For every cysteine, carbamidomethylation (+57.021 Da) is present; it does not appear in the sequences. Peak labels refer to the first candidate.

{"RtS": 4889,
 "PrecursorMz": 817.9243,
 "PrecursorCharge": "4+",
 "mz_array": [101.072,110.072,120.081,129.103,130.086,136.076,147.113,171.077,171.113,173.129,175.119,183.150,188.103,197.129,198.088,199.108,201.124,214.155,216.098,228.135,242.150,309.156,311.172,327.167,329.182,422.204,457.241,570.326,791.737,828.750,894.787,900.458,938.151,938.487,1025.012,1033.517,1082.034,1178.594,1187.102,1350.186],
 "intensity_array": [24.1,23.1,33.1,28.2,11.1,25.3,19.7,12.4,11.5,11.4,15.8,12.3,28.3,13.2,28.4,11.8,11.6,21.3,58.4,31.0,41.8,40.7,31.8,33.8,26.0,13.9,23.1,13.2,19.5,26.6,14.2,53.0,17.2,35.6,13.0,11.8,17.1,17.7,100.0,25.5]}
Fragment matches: y1 at 147.11; y9 at 1033.52; y17^2 at 1025.01; y18^2 at 1082.03; y20^2 at 1187.10; y20^3 at 791.74; y23^2 at 1350.19; y23^3 at 900.46; y24^3 at 938.15; b2 at 216.10; b3 at 329.18; b4 at 457.24; b5 at 570.33; y1-H2O at 129.10; y1-NH3 at 130.09; y20-NH3^2 at 1178.59; b2-H2O at 198.09; b3-H2O at 311.17; a2 at 188.10; internal PT-CO at 171.11; internal PT at 199.11; internal IQ-CO at 214.16; internal LN at 228.14; internal IQ at 242.15; internal PTQ-H2O at 309.16; internal PTQ at 327.17; immonium Q at 101.07; y24^3 isotope at 938.49
Candidate sequences:
  NTIQLPTQPLNSEEWDKLKEDLKENTGK (0.90)
Calculated mass: 3267.6623 Da
Matched intensity: 79%
From protein: Mitochondrial ribonuclease P catalytic subunit (PRORP, O15091)
Location: 110-137
Measured neutral mass: 3267.668 Da

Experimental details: Source organism: Homo sapiens. Conditions of this sample: material: bladder tissue; method: LC-MS/MS, Q Exactive HF. The protease here was trypsin. Fragmented using HCD.